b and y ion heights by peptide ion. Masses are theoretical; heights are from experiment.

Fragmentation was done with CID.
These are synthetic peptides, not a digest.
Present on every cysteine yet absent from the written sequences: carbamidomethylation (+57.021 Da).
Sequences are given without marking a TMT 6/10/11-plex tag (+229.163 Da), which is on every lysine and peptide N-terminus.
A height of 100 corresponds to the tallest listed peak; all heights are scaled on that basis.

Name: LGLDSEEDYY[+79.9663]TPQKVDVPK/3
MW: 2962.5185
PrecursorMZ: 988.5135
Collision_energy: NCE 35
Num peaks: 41
343.254 10 b1
344.216 4 y4(2+)
376.276 41 y1
393.750 2 y5(2+)
400.276 10 b2
473.328 53 y2
513.360 11 b3
572.397 57 y3
628.387 57 b4
636.408 5 y7(2+)
684.934 45 y8(2+)
687.424 24 y4
715.419 10 b5
735.458 27 y9(2+)
786.492 24 y5
844.461 17 b6
856.973 48 y10(2+)
938.505 62 y11(2+)
973.504 29 b7
996.018 5 y12(2+)
1060.540 10 y13(2+)
1088.531 47 b8
1089.524 41 b14(2+)
1125.061 10 y14(2+)
1139.058 16 b15(2+)
1143.750 13 y6
1168.577 56 y15(2+)
1196.572 100 b16(2+)
1226.090 8 y16(2+)
1246.106 47 b17(2+)
1251.594 11 b9
1271.809 7 y7
1282.632 7 y17(2+)
1294.632 10 b18(2+)
1311.143 8 y18(2+)
1368.861 15 y8
1469.909 3 y9
1494.624 8 b10
1595.672 3 b11
1712.939 2 y10
1820.783 11 b13

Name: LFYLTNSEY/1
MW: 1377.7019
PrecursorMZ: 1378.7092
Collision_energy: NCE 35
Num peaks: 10
490.323 16 b2
613.246 1 y5
653.386 34 b3
766.470 44 b4
867.518 31 b5
889.394 1 y7
981.561 35 b6
1036.462 3 y8
1068.593 35 b7
1197.635 100 b8

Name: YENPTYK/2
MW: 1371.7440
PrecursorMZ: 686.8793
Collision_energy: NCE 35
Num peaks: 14
369.223 1 y4(2+)
376.276 28 y1
393.234 29 b1
426.245 2 y5(2+)
522.276 78 b2
539.339 29 y2
636.319 79 b3
640.387 13 y3
733.372 4 b4
737.440 100 y4
834.419 22 b5
851.482 65 y5
980.525 35 y6
997.483 15 b6

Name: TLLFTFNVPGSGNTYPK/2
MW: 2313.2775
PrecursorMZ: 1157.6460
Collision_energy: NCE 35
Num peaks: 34
331.218 1 b1
376.276 9 y1
444.302 16 b2
473.328 100 y2
557.386 34 b3
575.309 1 y9(2+)
636.392 13 y3
704.454 29 b4
737.440 12 y4
805.502 33 b5
805.922 6 y13(2+)
851.482 6 y5
908.504 10 y6
952.570 24 b6
992.541 3 y16(2+)
995.536 7 y7
1052.557 7 y8
1066.613 97 b7
1165.682 72 b8
1248.679 19 y10
1262.735 2 b9
1319.756 3 b10
1362.721 25 y11
1406.788 5 b11
1463.810 2 b12
1509.790 16 y12
1577.853 6 b13
1610.838 22 y13
1678.900 6 b14
1757.906 22 y14
1841.964 34 b15
1870.990 6 y15
1939.016 3 b16
1984.074 2 y16